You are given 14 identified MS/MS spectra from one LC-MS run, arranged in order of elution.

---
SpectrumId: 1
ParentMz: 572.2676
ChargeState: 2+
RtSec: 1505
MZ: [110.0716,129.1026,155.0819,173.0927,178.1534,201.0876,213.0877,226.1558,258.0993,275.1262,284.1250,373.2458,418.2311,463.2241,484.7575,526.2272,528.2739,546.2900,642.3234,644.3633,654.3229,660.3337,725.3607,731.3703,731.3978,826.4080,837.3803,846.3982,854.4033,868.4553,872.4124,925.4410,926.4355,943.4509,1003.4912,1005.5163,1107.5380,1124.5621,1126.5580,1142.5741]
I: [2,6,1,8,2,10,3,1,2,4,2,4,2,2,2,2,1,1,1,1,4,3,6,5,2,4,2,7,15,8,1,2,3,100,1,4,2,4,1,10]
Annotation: y4 = 418.2311 | y5 = 546.2900 | y6 = 660.3337 | y7 = 731.3703 | y8 = 846.3982 | y9 = 943.4509 | b2 = 201.0876 | b8 = 854.4033 | b9 = 925.4410 | b9^2 = 463.2241 | y5-18 = 528.2739 | y6-18 = 642.3234 | b8-17 = 837.3803 | a2 = 173.0927 | a8 = 826.4080 | internal PD = 213.0877 | internal PDA = 284.1250 | internal PDANQ = 526.2272 | internal PDANQK = 654.3229
Top candidate: AEPDANQKAEA (high)
PTMs: none; Matched intensity: 71%; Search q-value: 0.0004; Protein: Msx2-interacting protein (SPEN, Q96T58); Order not shown by the fragments: A1-E2, E10-A11

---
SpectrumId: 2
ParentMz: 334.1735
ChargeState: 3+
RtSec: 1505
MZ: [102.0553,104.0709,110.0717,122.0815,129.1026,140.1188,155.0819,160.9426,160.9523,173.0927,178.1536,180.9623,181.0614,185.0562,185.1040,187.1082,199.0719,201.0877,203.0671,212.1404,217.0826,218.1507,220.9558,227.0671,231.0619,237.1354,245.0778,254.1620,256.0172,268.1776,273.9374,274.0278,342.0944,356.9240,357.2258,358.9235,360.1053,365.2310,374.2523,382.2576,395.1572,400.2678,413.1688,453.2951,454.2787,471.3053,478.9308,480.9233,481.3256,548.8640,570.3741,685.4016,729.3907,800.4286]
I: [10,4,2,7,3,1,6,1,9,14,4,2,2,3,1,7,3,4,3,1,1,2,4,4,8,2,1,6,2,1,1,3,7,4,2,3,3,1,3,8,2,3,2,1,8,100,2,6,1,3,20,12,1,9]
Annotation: y2 = 218.1507 | y3 = 374.2523 | y4 = 471.3053 | y5 = 570.3741 | y6 = 685.4016 | y7 = 800.4286 | b2 = 201.0877 | y3-17 = 357.2258 | y4-18 = 453.2951 | y4-17 = 454.2787 | a2 = 173.0927 | internal DD-28 = 203.0671 | internal ED-28 = 217.0826 | internal ED-18 = 227.0671 | internal DD = 231.0619 | internal ED = 245.0778 | internal PR = 254.1620 | internal EDD-18 = 342.0944 | internal EDD = 360.1053 | internal PRK = 382.2576 | internal VPRK = 481.3256 | E immonium = 102.0553
Top candidate: AEDDVPRKA (high)
PTMs: none; Matched intensity: 70%; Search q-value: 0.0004; Protein: Transcription elongation factor A protein-like 4 (TCEAL4, Q96EI5); Order not shown by the fragments: A1-E2, K8-A9

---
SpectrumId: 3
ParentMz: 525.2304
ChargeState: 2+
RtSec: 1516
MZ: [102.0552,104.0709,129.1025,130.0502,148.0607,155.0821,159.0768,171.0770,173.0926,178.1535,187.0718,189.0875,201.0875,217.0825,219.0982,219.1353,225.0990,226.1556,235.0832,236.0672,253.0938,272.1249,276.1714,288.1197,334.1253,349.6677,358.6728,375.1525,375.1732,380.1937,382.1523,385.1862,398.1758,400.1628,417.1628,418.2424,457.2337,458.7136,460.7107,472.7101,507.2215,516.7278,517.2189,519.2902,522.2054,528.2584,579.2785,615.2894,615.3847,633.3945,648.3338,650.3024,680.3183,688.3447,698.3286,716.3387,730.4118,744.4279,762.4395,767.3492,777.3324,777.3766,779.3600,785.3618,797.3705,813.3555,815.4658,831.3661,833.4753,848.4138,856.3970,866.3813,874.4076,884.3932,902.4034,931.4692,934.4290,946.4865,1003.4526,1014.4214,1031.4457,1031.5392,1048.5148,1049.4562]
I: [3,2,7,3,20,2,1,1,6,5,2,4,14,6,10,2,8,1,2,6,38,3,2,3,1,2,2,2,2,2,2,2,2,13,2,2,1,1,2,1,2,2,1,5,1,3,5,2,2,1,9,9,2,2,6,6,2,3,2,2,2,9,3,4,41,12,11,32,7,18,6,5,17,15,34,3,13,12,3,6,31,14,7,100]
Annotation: y1 = 148.0607 | y2 = 219.0982 | y3 = 334.1253 | y5 = 522.2054 | y6 = 650.3024 | y7 = 797.3705 | y8 = 934.4290 | b2 = 253.0938 | b3 = 400.1628 | b4 = 528.2584 | b5 = 615.2894 | b6 = 716.3387 | b6^2 = 358.6728 | b7 = 831.3661 | b8 = 902.4034 | y1-18 = 130.0502 | y2-18 = 201.0875 | y4-18 = 417.1628 | y7-18 = 779.3600 | y8-18^2 = 458.7136 | b2-18 = 235.0832 | b3-18 = 382.1523 | b6-18 = 698.3286 | b6-18^2 = 349.6677 | b7-18 = 813.3555 | b8-18 = 884.3932 | a2 = 225.0990 | a6 = 688.3447 | a8 = 874.4076 | parent = 1049.4562 | internal DA-28 = 159.0768 | internal ST-18 = 171.0770 | internal DA = 187.0718 | internal ST = 189.0875 | internal TD = 217.0825 | internal FK = 276.1714 | internal TDA = 288.1197 | internal STDA = 375.1525 | E immonium = 102.0552
Top candidate: DHFKSTDAE (high)
PTMs: none; Matched intensity: 66%; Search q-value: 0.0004; Protein: Replication protein A 32 kDa subunit (RPA2, P15927); Order not shown by the fragments: none
Probable second peptide in the scan: AEAEETARTA/2 at m/z 524.75, with b3 = 272.1249 | y4 = 418.2424 | y5 = 519.2902 | y6 = 648.3338 | y7 = 777.3766 | y8 = 848.4138

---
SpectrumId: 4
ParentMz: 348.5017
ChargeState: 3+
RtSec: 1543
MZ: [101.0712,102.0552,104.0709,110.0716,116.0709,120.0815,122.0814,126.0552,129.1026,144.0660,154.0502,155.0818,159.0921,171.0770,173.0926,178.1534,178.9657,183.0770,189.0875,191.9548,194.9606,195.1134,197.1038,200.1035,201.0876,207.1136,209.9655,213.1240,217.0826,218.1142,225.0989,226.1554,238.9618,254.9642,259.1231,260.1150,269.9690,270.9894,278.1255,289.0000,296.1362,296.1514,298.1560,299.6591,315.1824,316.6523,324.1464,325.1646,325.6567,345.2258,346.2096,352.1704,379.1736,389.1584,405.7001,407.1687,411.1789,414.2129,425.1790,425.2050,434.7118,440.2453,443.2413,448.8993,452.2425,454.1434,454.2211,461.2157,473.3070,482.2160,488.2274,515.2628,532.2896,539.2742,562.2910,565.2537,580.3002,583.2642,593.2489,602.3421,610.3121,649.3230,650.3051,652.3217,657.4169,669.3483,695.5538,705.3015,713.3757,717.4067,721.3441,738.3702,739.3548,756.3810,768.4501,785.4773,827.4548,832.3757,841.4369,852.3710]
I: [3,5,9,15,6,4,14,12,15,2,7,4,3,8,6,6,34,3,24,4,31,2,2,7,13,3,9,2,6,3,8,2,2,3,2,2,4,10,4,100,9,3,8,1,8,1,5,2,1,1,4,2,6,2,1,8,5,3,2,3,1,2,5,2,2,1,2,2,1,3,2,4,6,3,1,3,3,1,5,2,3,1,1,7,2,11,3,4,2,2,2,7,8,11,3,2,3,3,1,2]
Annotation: y2 = 218.1142 | y3 = 346.2096 | y4 = 532.2896 | y5 = 669.3483 | y6 = 756.3810 | y7^2 = 414.2129 | b2 = 217.0826 | y2-18 = 200.1035 | y2-17 = 201.0876 | y4-17 = 515.2628 | y5-17 = 652.3217 | y6-18 = 738.3702 | y6-17 = 739.3548 | y7-17^2 = 405.7001 | a2 = 189.0875 | internal ASH-18 = 278.1255 | internal ASH = 296.1362 | internal SHW = 411.1789 | internal EASH = 425.1790 | internal WKQ = 443.2413 | internal HWK = 452.2425 | internal ASHW = 482.2160 | internal SHWK = 539.2742 | internal HWKQ = 580.3002 | Q immonium = 101.0712 | E immonium = 102.0552 | H immonium = 110.0716 | W immonium = 159.0921
Top candidate: SEASHWKQA (high)
PTMs: none; Matched intensity: 29%; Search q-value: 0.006; Protein: Protein arginine N-methyltransferase 9 (PRMT9, Q6P2P2); Order not shown by the fragments: S1-E2, Q8-A9

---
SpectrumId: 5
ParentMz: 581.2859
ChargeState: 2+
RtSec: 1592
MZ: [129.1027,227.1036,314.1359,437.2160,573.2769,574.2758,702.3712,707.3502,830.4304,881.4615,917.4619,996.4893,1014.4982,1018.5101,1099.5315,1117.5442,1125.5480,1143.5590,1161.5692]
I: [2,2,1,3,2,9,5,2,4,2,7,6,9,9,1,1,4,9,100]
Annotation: y3 = 437.2160 | y4 = 574.2758 | y5 = 702.3712 | y6 = 830.4304 | y7 = 917.4619 | y8 = 1018.5101 | b7 = 881.4615 | b8 = 996.4893 | b2-18 = 227.1036 | b3-18 = 314.1359 | b6-18 = 707.3502 | parent = 1161.5692
Top candidate: (ac)-TTSQKHRDF (high)
PTMs: acetylation on the N-terminus; Matched intensity: 84%; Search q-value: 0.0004; Protein: Barrier-to-autointegration factor (BANF1, O75531); Order not shown by the fragments: none

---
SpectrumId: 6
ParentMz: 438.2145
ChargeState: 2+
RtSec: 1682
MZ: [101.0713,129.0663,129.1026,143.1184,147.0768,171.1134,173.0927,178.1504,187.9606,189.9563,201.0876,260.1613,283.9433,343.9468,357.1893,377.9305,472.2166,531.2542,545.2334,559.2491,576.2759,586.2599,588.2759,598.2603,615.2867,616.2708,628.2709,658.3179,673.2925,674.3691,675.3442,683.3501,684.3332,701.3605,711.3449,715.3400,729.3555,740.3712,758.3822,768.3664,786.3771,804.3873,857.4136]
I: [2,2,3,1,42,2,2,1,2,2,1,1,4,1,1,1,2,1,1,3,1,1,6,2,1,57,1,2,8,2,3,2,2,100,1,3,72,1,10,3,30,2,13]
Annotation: y2 = 147.0768 | y3 = 260.1613 | y7 = 675.3442 | y8 = 804.3873 | b2 = 201.0876 | b3 = 357.1893 | b4 = 472.2166 | b5 = 559.2491 | b6 = 616.2708 | b7 = 729.3555 | b8 = 786.3771 | y2-18 = 129.0663 | y7-17 = 658.3179 | b6-18 = 598.2603 | b7-18 = 711.3449 | b8-18 = 768.3664 | a2 = 173.0927 | a5 = 531.2542 | a6 = 588.2759 | a7 = 701.3605 | a8 = 758.3822 | internal GL-28 = 143.1184 | internal GL = 171.1134
Top candidate: AERDSGLGA (high)
PTMs: none; Matched intensity: 87%; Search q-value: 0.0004; Protein: TSC22 domain family protein 2 (TSC22D2, O75157); Order not shown by the fragments: none

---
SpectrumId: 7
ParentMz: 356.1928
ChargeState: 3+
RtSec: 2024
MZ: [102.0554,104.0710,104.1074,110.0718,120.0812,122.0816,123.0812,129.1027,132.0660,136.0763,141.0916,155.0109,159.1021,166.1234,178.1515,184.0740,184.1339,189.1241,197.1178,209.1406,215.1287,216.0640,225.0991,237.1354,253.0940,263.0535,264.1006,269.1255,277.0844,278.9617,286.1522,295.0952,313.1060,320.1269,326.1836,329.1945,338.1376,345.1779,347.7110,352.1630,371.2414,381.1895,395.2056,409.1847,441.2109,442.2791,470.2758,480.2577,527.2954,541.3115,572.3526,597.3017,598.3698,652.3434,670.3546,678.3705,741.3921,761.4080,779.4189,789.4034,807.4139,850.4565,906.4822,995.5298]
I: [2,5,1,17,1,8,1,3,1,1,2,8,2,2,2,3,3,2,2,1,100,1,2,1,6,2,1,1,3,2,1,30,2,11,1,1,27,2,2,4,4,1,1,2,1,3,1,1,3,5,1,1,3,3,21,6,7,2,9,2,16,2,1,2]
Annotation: y2 = 189.1241 | y3 = 326.1836 | y4 = 441.2109 | y6 = 597.3017 | y9 = 995.5298 | b4 = 470.2758 | b5 = 527.2954 | b7 = 741.3921 | b9-18^2 = 480.2577 | a3 = 329.1945 | a4 = 442.2791 | E immonium = 102.0554 | H immonium = 110.0718
Top candidate: AERIGVDHVA (fairly high)
PTMs: none; Matched intensity: 12%; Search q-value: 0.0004; Protein: COP9 signalosome complex subunit 6 (COPS6, Q7L5N1); Order not shown by the fragments: E2-I4, V9-A10

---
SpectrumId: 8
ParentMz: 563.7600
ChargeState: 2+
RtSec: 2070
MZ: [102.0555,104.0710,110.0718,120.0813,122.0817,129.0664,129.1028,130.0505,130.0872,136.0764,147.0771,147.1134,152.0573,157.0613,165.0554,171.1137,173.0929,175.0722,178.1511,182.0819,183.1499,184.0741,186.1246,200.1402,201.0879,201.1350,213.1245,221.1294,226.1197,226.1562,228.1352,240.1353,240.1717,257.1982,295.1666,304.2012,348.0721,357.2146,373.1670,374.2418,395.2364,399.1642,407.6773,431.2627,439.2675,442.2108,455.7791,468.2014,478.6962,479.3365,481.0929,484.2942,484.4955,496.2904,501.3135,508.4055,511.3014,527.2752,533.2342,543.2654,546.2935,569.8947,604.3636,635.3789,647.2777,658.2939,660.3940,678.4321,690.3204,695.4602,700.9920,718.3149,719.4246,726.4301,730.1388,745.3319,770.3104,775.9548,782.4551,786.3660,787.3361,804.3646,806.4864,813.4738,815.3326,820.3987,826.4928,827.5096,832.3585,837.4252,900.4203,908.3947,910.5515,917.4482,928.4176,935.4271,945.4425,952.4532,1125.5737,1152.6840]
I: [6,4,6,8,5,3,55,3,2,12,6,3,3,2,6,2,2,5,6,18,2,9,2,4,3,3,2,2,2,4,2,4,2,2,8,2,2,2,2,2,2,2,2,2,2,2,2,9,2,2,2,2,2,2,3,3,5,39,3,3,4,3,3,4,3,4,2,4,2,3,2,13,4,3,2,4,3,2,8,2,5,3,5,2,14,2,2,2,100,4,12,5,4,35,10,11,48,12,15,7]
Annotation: y1 = 182.0819 | y2 = 295.1666 | y7 = 837.4252 | y8 = 952.4532 | b2 = 175.0722 | b5 = 533.2342 | b6 = 647.2777 | b7 = 718.3149 | b8 = 832.3585 | b9 = 945.4425 | y7-17 = 820.3987 | y8-17 = 935.4271 | b2-18 = 157.0613 | b8-17 = 815.3326 | b8-18^2 = 407.6773 | b9-17 = 928.4176 | a2 = 147.0771 | a7 = 690.3204 | a8 = 804.3646 | a9 = 917.4482 | internal NL-28 = 200.1402 | internal NL = 228.1352 | Y immonium = 136.0764
Top candidate: SSDSRNANLY (high)
PTMs: none; Matched intensity: 47%; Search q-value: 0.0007; Protein: Exocyst complex component 5 (EXOC5, O00471); Order not shown by the fragments: S4-R5

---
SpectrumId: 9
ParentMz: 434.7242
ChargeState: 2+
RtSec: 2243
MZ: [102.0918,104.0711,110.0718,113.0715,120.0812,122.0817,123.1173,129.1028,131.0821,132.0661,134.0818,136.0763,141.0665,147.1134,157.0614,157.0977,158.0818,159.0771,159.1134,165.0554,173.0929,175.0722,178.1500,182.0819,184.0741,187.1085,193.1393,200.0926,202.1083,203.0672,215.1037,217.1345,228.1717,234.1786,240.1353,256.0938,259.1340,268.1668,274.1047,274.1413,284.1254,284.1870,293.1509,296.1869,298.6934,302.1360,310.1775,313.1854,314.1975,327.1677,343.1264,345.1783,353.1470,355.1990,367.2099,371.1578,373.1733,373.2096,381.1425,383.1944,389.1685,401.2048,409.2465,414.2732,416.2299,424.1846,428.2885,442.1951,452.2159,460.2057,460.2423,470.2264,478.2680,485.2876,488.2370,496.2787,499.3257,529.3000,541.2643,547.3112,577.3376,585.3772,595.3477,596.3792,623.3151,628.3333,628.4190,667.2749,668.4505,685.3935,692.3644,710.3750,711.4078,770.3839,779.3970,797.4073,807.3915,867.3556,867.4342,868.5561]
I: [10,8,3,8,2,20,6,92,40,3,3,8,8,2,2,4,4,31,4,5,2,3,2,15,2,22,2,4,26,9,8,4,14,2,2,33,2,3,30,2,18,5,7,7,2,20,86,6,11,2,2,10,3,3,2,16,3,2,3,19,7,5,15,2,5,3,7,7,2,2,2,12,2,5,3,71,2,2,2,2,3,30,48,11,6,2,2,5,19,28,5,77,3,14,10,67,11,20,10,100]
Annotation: y1 = 182.0819 | y2 = 310.1775 | y3 = 409.2465 | y4 = 496.2787 | y5 = 595.3477 | y6 = 710.3750 | y7 = 797.4073 | b2 = 159.0771 | b3 = 274.1047 | b4 = 373.1733 | b5 = 460.2057 | y2-17 = 293.1509 | y4-18 = 478.2680 | y5-18 = 577.3376 | y6-18 = 692.3644 | y7-18 = 779.3970 | b2-18 = 141.0665 | b3-18 = 256.0938 | b5-18 = 442.1951 | b6-18 = 541.2643 | a2 = 131.0821 | a4 = 345.1783 | internal VS-28 = 159.1134 | internal SD-28 = 175.0722 | internal VS = 187.1085 | internal SD = 203.0672 | internal DV = 215.1037 | internal VK = 228.1717 | internal SDV-18 = 284.1254 | internal SDV = 302.1360 | internal SDVS = 389.1685 | internal DVSV = 401.2048 | internal VSVK = 414.2732 | Y immonium = 136.0763
Top candidate: ASDVSVKY (high)
PTMs: none; Matched intensity: 53%; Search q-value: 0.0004; Protein: Nucleoprotein TPR (TPR, P12270); Order not shown by the fragments: none

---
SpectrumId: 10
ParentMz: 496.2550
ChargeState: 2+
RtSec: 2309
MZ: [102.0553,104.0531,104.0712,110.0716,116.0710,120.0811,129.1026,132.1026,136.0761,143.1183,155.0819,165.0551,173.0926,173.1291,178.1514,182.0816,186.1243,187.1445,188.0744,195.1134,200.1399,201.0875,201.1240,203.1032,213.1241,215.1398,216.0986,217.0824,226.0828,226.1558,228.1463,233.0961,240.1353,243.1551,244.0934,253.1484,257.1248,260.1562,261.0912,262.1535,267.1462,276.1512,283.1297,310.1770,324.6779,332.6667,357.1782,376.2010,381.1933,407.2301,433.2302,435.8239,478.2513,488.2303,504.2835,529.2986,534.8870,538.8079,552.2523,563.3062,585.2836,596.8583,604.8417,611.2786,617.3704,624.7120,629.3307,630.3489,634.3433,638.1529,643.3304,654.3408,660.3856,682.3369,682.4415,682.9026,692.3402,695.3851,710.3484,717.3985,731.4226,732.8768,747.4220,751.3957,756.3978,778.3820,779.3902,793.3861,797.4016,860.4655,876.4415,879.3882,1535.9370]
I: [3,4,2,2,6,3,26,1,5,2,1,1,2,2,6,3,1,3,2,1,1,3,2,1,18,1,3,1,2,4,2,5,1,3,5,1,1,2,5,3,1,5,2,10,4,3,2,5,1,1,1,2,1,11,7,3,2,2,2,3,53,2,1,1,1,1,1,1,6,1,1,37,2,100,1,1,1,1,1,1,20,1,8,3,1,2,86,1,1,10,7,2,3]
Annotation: y1 = 116.0710 | y2 = 213.1241 | y3 = 310.1770 | y4 = 407.2301 | y5 = 504.2835 | b4 = 488.2303 | b5 = 585.2836 | b6 = 682.3369 | b7 = 779.3902 | b8 = 876.4415 | y2-18 = 195.1134 | b6-18^2 = 332.6667 | b7-18^2 = 381.1933 | a6 = 654.3408 | a7 = 751.3957 | M immonium = 104.0531
Top candidate: RPM(ox)SPPPPP (high)
PTMs: oxidation on M3; Matched intensity: 61%; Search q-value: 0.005; Protein: Neurogenic locus notch homolog protein 3 (NOTCH3, Q9UM47); Order not shown by the fragments: R1-S4

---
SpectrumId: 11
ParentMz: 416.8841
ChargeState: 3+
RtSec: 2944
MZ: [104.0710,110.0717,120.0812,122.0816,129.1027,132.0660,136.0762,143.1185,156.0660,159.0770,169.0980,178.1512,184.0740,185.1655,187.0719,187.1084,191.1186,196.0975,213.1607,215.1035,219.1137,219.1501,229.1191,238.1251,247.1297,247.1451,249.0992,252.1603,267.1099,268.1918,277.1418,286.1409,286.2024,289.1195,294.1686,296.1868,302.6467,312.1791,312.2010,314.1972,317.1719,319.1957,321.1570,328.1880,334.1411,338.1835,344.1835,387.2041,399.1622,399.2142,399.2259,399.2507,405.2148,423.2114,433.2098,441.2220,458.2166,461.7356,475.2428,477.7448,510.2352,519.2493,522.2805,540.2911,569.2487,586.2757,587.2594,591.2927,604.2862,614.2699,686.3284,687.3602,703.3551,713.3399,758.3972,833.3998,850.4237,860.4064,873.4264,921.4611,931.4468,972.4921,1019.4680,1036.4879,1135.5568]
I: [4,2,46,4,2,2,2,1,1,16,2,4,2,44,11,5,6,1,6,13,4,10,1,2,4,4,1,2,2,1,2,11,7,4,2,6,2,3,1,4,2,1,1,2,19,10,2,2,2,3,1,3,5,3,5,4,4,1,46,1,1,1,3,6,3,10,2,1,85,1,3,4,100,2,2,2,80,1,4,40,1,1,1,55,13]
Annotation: y2 = 338.1835 | y3 = 475.2428 | y3^2 = 238.1251 | y4 = 604.2862 | y4^2 = 302.6467 | y5 = 703.3551 | y6 = 850.4237 | y7 = 921.4611 | y8 = 1036.4879 | y9 = 1135.5568 | b2 = 213.1607 | b3 = 328.1880 | b4 = 399.2259 | y2-17 = 321.1570 | y3-17 = 458.2166 | y4-18 = 586.2757 | y4-17 = 587.2594 | y5-17 = 686.3284 | y6-17 = 833.3998 | y8-17 = 1019.4680 | y8-17^2 = 510.2352 | a2 = 185.1655 | internal DA-28 = 159.0770 | internal DA = 187.0719 | internal VD-28 = 187.1084 | internal AF-28 = 191.1186 | internal VD = 215.1035 | internal AF = 219.1137 | internal FV-28 = 219.1501 | internal VE = 229.1191 | internal FV = 247.1451 | internal EH-18 = 249.0992 | internal EH = 267.1099 | internal VDA = 286.1409 | internal HR = 294.1686 | internal DAF = 334.1411 | internal EHR = 423.2114 | internal VDAF = 433.2098 | internal VEHR = 522.2805 | H immonium = 110.0717 | F immonium = 120.0812 | Y immonium = 136.0762
Top candidate: LVDAFVEHRY (high)
PTMs: none; Matched intensity: 86%; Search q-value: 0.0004; Protein: Clustered mitochondria protein homolog (CLUH, O75153); Order not shown by the fragments: R9-Y10

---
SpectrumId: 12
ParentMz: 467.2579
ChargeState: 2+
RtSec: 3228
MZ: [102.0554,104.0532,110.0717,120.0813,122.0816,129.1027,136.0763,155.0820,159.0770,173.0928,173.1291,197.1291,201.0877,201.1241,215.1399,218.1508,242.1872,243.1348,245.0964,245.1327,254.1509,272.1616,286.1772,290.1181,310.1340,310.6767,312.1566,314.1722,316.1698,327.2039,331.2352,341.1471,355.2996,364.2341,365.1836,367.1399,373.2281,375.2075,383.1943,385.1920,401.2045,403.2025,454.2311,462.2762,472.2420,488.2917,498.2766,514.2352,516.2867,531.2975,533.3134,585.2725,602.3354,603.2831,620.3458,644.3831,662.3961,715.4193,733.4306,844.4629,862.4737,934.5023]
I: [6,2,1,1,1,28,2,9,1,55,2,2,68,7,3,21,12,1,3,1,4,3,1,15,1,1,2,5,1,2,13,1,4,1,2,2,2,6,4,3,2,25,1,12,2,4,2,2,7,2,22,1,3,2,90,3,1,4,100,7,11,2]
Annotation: y2 = 218.1508 | y3 = 331.2352 | y4 = 462.2762 | y5 = 533.3134 | y6 = 620.3458 | y6^2 = 310.6767 | y7 = 733.4306 | y8 = 862.4737 | b2 = 201.0877 | b3 = 314.1722 | b4 = 401.2045 | b5 = 472.2420 | b6 = 603.2831 | b8 = 844.4629 | y2-17 = 201.1241 | y5-17 = 516.2867 | y6-18 = 602.3354 | y7-18 = 715.4193 | b4-18 = 383.1943 | b5-18 = 454.2311 | b6-18 = 585.2725 | a2 = 173.0928 | a3 = 286.1772 | internal SA = 159.0770 | internal EI-28 = 215.1399 | internal LK = 242.1872 | internal EI = 243.1348 | internal ML = 245.1327 | internal ISA-18 = 254.1509 | internal ISA = 272.1616 | internal SAM = 290.1181 | internal AML = 316.1698 | internal MLK = 373.2281 | internal ISAM = 403.2025 | E immonium = 102.0554 | M immonium = 104.0532
Top candidate: AEISAMLKA (high)
PTMs: none; Matched intensity: 85%; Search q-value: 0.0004; Protein: Ribonucleases P/MRP protein subunit POP1 (POP1, Q99575); Order not shown by the fragments: none

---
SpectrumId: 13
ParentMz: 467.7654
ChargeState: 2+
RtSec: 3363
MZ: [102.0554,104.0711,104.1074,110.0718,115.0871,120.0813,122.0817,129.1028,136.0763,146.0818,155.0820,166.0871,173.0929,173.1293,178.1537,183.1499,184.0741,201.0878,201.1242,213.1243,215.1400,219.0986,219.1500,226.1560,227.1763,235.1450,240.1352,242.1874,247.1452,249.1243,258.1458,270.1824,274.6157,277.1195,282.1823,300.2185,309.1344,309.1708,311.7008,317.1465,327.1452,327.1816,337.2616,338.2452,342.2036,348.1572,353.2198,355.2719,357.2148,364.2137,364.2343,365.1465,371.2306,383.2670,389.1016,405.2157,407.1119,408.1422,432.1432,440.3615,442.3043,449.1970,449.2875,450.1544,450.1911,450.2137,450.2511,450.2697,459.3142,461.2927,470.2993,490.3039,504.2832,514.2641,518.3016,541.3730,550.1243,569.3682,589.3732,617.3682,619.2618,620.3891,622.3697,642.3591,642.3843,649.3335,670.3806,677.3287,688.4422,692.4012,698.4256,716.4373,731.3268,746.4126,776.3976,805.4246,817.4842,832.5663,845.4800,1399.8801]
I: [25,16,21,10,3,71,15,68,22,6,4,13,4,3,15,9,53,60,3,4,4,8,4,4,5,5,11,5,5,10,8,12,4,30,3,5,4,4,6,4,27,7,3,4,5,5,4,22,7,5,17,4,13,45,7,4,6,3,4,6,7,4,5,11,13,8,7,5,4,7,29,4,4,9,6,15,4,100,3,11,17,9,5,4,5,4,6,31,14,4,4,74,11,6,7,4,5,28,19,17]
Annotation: y2 = 219.0986 | b2 = 258.1458 | b3 = 371.2306 | b4 = 470.2993 | b5 = 569.3682 | b6 = 716.4373 | b7 = 845.4800 | y2-18 = 201.0878 | y3-18 = 348.1572 | b2-18 = 240.1352 | b3-18 = 353.2198 | b6-18 = 698.4256 | a4 = 442.3043 | a5 = 541.3730 | a6 = 688.4422 | a7 = 817.4842 | internal EIV = 342.2036 | E immonium = 102.0554 | F immonium = 120.0813
Top candidate: KEIVVFEA (high)
PTMs: none; Matched intensity: 37%; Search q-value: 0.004; Protein: BTB/POZ domain-containing protein 3 (BTBD3, Q9Y2F9); Order not shown by the fragments: K1-E2

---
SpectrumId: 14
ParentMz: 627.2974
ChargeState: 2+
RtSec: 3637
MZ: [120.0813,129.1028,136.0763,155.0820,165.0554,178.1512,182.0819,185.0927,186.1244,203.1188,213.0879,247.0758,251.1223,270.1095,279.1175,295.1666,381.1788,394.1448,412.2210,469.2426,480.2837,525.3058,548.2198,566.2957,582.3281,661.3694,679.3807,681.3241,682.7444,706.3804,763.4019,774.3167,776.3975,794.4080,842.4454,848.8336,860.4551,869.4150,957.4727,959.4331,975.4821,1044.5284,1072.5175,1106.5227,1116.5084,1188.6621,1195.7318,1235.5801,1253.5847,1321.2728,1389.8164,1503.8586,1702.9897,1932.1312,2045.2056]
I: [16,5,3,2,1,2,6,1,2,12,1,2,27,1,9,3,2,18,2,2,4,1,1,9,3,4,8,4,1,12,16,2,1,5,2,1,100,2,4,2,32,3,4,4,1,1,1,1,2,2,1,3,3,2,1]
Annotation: y1 = 182.0819 | y2 = 295.1666 | y4 = 480.2837 | y6 = 706.3804 | y7 = 763.4019 | y8 = 860.4551 | y9 = 975.4821 | y10 = 1106.5227 | b2 = 279.1175 | b3 = 394.1448 | b5 = 548.2198 | b7 = 774.3167 | b9 = 959.4331 | b10 = 1072.5175 | y8-18 = 842.4454 | y9-18 = 957.4727 | a2 = 251.1223 | a10 = 1044.5284 | parent = 1253.5847 | internal PG = 155.0820 | internal DP-28 = 185.0927 | internal GK = 186.1244 | internal DP = 213.0879 | internal MD = 247.0758 | internal DPG = 270.1095 | internal PGPE = 381.1788 | internal PEGK = 412.2210 | internal PEGKL = 525.3058 | internal PGPEGK = 566.2957 | F immonium = 120.0813 | Y immonium = 136.0763
Top candidate: FMDPGPEGKLY (high)
PTMs: none; Matched intensity: 81%; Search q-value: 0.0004; Protein: Phosphorylase b kinase regulatory subunit alpha, skeletal muscle isoform (PHKA1, P46020); Order not shown by the fragments: P6-E7, G8-K9

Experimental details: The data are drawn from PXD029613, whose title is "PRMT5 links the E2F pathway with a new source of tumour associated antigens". Sample species: Homo sapiens. HLA class I complexes immunoprecipitated with W6/32 antibody, eluted with acetic acid, peptides separated on ProSwift RP-1S into two pooled fractions (even/odd), label-free, Orbitrap Fusion Lumos. Experimental condition: strain: HCT116; material: colon cancer cells. Protease digestion: not performed. Run on Orbitrap Fusion Lumos.